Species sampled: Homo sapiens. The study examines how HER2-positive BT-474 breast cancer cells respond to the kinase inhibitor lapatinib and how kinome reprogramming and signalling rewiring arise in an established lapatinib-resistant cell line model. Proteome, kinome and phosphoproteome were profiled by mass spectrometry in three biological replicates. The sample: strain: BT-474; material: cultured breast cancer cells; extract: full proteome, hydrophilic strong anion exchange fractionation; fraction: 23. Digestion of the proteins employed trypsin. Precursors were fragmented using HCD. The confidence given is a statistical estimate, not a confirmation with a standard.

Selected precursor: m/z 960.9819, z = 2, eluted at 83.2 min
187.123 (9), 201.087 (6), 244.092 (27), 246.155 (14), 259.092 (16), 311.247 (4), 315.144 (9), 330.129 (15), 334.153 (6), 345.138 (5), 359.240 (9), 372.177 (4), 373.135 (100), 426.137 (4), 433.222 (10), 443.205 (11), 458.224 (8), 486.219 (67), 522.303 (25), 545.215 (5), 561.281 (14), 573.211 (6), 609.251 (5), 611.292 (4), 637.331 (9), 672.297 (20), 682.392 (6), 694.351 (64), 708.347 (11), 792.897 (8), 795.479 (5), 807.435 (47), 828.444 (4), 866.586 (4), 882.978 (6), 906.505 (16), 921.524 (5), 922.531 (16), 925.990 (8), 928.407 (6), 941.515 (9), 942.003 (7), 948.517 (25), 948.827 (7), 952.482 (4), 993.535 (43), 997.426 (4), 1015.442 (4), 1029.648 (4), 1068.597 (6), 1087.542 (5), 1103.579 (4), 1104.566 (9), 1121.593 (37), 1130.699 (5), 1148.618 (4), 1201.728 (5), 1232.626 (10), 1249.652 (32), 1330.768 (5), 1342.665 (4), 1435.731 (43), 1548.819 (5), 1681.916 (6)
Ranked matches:
1) (carb)-AEEIWQQSVIGDYLAR | firm, 99%
Molecular formula: C85H129N23O28
Theoretical neutral mass: 1919.9377 Da
Mass error: +6.0 ppm
Source protein: Nucleolar transcription factor 1 (UBTF, P17480)
Precursor neutral mass: 1919.949 Da
Residues whose order the peaks leave open: A1-E2, A15-R16
Fragment assignments: 244.092 b2, 246.155 y2, 259.092 int. EE, 315.144 int. WQ, 345.138 a3, 359.240 y3, 372.177 int. EEI, 373.135 b3, 443.205 int. WQQ, 458.224 a4, 486.219 b4, 522.303 y4, 637.331 y5, 672.297 b5, 694.351 y6, 807.435 y7, 906.505 y8, 928.407 b7, 993.535 y9, 1015.442 b8, 1103.579 y10-H2O, 1104.566 y10-NH3, 1121.593 y10, 1232.626 y11-NH3, 1249.652 y11, 1435.731 y12, 1548.819 y13